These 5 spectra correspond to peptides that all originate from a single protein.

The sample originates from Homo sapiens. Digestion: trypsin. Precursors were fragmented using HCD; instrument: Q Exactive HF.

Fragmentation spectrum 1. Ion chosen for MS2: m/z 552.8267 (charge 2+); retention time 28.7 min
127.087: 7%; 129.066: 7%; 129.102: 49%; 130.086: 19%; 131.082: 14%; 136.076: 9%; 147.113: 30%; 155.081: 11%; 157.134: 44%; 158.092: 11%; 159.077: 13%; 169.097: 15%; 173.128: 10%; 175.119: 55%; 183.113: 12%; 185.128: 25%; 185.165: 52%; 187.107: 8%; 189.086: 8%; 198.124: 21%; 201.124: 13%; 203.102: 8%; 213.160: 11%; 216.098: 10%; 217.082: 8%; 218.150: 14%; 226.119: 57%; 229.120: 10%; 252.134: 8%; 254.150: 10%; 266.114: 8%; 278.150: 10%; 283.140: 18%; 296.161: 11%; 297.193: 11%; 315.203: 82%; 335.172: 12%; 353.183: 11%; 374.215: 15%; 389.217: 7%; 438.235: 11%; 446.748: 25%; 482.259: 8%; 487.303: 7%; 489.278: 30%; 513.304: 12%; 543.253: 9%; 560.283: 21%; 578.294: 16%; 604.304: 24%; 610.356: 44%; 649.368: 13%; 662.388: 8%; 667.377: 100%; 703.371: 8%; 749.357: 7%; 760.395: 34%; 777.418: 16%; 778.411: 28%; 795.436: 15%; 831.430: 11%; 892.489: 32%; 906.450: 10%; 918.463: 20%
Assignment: VLPQGPPTPAK (99%)
Identified fragments: 667.377 -> y7; 315.203 -> y3; 226.119 -> int(PQ); 185.165 -> a2; 129.102 -> y1-H2O; 610.356 -> y6; 892.489 -> y9; 147.113 -> y1; 778.411 -> y8-NH3; 446.748 -> y9^2; 198.124 -> int(PQ-CO); 130.086 -> y1-NH3; 283.140 -> int(PQG); 777.418 -> y8-H2O; 578.294 -> int(PQGPPT); 795.436 -> y8; 169.097 -> int(PA); 218.150 -> y2; 201.124 -> y2-NH3; 649.368 -> y7-H2O; 513.304 -> y5; 213.160 -> b2; 297.193 -> y3-H2O; 438.235 -> y9-NH3^2; 155.081 -> int(GP); 353.183 -> int(GPPT); 296.161 -> int(PPT); 278.150 -> int(PPT-H2O); 252.134 -> int(GPP); 389.217 -> y8-H2O^2; 127.087 -> int(GP-CO)
Another precursor seems to contribute: LASAGVDTNVR, charge 2, m/z 551.80; its peaks: 175.119 -> y1; 185.128 -> b2; 489.278 -> y4; 604.304 -> y5; 703.371 -> y6; 760.395 -> y7; 831.430 -> y8; 918.463 -> y9

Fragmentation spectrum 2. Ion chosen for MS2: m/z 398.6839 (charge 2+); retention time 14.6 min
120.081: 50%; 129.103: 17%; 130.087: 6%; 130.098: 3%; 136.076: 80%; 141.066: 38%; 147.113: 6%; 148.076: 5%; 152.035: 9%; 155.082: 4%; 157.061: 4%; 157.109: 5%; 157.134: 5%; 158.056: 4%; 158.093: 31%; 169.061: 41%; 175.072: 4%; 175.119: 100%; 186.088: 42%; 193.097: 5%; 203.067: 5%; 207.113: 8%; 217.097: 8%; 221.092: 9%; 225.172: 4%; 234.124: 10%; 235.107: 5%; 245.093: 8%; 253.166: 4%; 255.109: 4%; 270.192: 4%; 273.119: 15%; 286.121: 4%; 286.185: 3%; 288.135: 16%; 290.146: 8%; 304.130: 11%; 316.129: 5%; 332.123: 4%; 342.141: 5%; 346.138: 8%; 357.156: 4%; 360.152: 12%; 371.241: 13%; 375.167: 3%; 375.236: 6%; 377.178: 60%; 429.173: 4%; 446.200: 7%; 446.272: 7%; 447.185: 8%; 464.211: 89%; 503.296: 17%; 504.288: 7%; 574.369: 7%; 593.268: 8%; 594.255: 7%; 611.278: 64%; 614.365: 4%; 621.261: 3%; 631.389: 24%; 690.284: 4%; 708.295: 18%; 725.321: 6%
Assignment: ANFSSDR (99%)
Identified fragments: 175.119 -> y1; 464.211 -> y4; 611.278 -> y5; 377.178 -> y3; 120.081 -> immonium F; 186.088 -> b2; 169.061 -> b2-NH3; 158.093 -> a2; 708.295 -> y6-NH3; 273.119 -> y2-NH3; 360.152 -> y3-NH3; 290.146 -> y2; 447.185 -> y4-NH3; 207.113 -> int(FS-CO); 217.097 -> int(FS-H2O); 593.268 -> y5-H2O; 446.200 -> y4-H2O; 594.255 -> y5-NH3; 725.321 -> y6; 203.067 -> int(SD); 157.109 -> y1-H2O; 235.107 -> int(FS); 316.129 -> b3-NH3; 175.072 -> int(SS); 157.061 -> int(SS-H2O)

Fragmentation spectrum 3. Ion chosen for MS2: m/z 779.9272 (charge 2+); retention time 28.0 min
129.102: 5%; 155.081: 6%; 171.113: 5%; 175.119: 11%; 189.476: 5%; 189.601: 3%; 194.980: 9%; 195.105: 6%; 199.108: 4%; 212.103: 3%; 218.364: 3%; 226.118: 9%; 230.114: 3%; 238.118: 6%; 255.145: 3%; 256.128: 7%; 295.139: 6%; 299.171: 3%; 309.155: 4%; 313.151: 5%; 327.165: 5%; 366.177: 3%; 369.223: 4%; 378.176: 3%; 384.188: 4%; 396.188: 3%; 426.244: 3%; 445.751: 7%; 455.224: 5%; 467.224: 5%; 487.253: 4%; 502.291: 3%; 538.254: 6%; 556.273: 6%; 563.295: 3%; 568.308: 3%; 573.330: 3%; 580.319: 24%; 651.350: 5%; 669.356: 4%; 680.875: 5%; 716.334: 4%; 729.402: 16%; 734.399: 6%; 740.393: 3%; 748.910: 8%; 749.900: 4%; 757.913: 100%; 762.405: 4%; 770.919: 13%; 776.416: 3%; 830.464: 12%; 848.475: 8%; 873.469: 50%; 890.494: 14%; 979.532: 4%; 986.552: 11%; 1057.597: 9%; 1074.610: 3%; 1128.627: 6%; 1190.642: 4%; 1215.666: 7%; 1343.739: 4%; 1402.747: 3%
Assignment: TPGASAALPGRPGGPPR (99%)
Identified fragments: 873.469 -> y9-NH3; 580.319 -> y6; 729.402 -> y16^2; 890.494 -> y9; 770.919 -> precursor-H2O^2; 175.119 -> y1; 986.552 -> y10-NH3; 1057.597 -> y11-NH3; 226.118 -> int(PGA); 256.128 -> b3; 1215.666 -> y13-NH3; 445.751 -> y9^2; 155.081 -> int(PG); 556.273 -> b7; 238.118 -> b3-H2O; 1128.627 -> y12-NH3; 327.165 -> b4; 467.224 -> b6-H2O; 651.350 -> b8-H2O; 313.151 -> int(PGAS); 455.224 -> int(PGASAA); 680.875 -> y15^2; 171.113 -> a2; 199.108 -> b2; 669.356 -> b8; 309.155 -> b4-H2O; 979.532 -> b11; 369.223 -> y3; 384.188 -> int(PGASA); 255.145 -> y2-NH3; 299.171 -> a4; 573.330 -> y12^2; 212.103 -> int(PGG); 426.244 -> y4; 776.416 -> y8-NH3; 563.295 -> y6-NH3; 502.291 -> y10^2; 1074.610 -> y11; 230.114 -> int(ASA); 396.188 -> b5-H2O

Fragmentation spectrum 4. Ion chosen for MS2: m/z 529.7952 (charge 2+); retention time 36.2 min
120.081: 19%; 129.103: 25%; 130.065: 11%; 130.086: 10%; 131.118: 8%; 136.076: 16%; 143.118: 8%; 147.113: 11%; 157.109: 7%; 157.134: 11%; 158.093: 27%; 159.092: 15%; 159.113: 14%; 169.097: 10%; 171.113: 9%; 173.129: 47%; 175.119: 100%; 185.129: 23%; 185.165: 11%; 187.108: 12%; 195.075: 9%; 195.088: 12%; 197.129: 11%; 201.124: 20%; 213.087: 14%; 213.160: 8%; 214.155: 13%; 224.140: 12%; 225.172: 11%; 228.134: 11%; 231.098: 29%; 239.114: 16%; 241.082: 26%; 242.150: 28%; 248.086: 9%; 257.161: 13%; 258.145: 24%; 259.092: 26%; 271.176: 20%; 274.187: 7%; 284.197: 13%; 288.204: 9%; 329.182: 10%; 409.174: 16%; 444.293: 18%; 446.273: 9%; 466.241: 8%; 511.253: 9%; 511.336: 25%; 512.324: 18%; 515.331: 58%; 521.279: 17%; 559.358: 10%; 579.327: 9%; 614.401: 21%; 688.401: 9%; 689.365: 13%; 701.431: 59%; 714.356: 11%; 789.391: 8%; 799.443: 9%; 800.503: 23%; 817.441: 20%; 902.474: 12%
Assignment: EEVSVAAVVR (99%)
Identified fragments: 175.119 -> y1; 701.431 -> y7; 515.331 -> y5; 231.098 -> a2; 242.150 -> int(VAA); 158.093 -> y1-NH3; 259.092 -> b2; 241.082 -> b2-H2O; 258.145 -> int(SVA); 800.503 -> y8; 614.401 -> y6; 444.293 -> y4; 521.279 -> precursor-NH3^2; 257.161 -> y2-NH3; 329.182 -> int(SVAA); 157.109 -> y1-H2O; 274.187 -> y2

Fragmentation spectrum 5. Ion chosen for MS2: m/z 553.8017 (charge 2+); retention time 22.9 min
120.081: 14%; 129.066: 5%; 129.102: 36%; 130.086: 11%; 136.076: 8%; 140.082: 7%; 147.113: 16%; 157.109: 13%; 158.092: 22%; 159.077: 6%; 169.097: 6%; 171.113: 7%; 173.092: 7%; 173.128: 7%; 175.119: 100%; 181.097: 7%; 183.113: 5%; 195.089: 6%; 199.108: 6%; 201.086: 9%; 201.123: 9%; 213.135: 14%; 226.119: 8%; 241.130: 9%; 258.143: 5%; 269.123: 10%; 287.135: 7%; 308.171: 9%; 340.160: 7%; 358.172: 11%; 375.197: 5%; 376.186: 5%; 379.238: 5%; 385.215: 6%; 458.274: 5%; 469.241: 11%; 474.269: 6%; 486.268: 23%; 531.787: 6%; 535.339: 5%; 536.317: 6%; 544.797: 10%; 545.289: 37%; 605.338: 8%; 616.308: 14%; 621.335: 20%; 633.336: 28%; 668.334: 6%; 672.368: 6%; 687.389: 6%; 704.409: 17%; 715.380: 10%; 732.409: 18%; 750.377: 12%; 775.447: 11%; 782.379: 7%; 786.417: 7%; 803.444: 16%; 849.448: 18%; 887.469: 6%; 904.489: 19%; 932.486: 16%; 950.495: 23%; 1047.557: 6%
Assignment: RTVEFVAER (99%)
Identified fragments: 175.119 -> y1; 545.289 -> precursor-NH3^2; 633.336 -> b5; 486.268 -> b4; 950.495 -> y8; 158.092 -> y1-NH3; 621.335 -> y5; 904.489 -> a8; 732.409 -> b6; 849.448 -> y7; 704.409 -> a6; 803.444 -> b7; 932.486 -> b8; 120.081 -> immonium F; 616.308 -> b5-NH3; 157.109 -> y1-H2O; 750.377 -> y6; 469.241 -> b4-NH3; 775.447 -> a7; 358.172 -> y3-NH3; 715.380 -> b6-NH3; 544.797 -> precursor-H2O^2; 308.171 -> b5-H2O^2; 201.086 -> int(AE); 201.123 -> int(TV); 241.130 -> b2-NH3; 605.338 -> a5; 287.135 -> y2-NH3; 173.128 -> int(TV-CO); 173.092 -> int(AE-CO); 786.417 -> b7-NH3; 171.113 -> int(VA); 474.269 -> y4; 183.113 -> int(TV-H2O); 458.274 -> a4; 376.186 -> int(VEF); 375.197 -> y3

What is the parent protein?
Codanin-1 (CDAN1, Q8IWY9).

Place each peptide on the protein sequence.
EEVSVAAVVR (11-20), VLPQGPPTPAK (64-74), TPGASAALPGRPGGPPR (75-91), ANFSSDR (441-447), RTVEFVAER (864-872).

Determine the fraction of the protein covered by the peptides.
4% of the sequence (54 out of 1227 residues).